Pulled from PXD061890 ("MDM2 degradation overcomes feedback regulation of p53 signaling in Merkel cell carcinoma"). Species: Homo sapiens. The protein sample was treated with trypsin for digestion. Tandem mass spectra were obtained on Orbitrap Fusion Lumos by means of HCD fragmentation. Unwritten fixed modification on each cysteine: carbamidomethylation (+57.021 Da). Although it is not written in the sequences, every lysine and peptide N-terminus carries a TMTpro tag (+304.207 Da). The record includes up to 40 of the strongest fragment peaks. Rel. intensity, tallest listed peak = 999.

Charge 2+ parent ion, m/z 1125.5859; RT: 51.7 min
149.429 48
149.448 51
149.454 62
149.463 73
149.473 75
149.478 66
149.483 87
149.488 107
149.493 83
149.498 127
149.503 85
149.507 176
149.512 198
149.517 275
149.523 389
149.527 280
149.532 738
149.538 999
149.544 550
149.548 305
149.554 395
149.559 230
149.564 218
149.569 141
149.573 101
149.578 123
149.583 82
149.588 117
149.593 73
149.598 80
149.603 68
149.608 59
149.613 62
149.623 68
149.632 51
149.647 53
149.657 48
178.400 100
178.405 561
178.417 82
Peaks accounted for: none made
Likeliest peptide: YM[+15.9949]APEVLDDSINMK, 35%; YMAPEVLDDSINM[+15.9949]K, 25%; something unlisted, 40%
Observed mass: 2249.157 Da